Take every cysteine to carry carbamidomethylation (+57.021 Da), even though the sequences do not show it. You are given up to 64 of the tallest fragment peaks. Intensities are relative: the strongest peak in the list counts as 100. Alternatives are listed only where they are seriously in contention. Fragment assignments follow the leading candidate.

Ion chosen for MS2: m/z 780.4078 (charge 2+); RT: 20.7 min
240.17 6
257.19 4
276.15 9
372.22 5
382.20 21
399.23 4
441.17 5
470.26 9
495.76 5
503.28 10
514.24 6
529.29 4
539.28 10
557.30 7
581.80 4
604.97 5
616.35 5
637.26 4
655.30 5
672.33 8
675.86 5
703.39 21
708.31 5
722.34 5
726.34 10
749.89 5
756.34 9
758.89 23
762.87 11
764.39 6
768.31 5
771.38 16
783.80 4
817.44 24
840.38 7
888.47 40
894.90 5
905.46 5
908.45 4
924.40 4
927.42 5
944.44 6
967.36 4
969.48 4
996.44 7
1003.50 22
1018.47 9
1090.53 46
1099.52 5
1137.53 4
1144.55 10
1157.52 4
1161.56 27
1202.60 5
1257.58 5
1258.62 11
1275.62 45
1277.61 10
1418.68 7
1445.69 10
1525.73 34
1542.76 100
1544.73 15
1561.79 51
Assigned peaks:
m/z 257.19: a2
m/z 276.15: y2
m/z 382.20: b3-NH3
m/z 399.23: b3
m/z 470.26: internal-LNIE
m/z 503.28: y4
m/z 539.28: b5-H2O
m/z 557.30: b5
m/z 616.35: y5
m/z 655.30: b6-NH3
m/z 672.33: b6
m/z 703.39: y6
m/z 726.34: b7-NH3
m/z 771.38: prec-H2O++
m/z 817.44: y7
m/z 840.38: b8-NH3
m/z 888.47: y8
m/z 927.42: b9-NH3
m/z 944.44: b9
m/z 1003.50: y9
m/z 1090.53: y10
m/z 1144.55: y11-NH3
m/z 1161.56: y11
m/z 1257.58: y12-H2O
m/z 1275.62: y12
Suggested sequence: [+43.0058]-KLNASDANSLNIEK
Match confidence: strong
Chemical formula: C64H110N20O25 | Theoretical neutral mass: 1558.7951 Da | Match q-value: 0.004 | From protein: Transaldolase (PDIGIT_LOCUS14027, A0A9W4UTG1) | Position in protein: 263-276 | Organism: Periconia digitata | Measured neutral mass: 1558.801 Da | Residues whose order the peaks leave open: K1-L2, N11-I12, E13-K14

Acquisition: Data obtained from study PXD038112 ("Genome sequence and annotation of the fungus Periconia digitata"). The origin of the sample is Periconia digitata. Conditions of this sample: strain: Y3 (CNCM I-4278); material: mycelium. Peptides were generated by digestion with trypsin. Instrument | timsTOF Pro.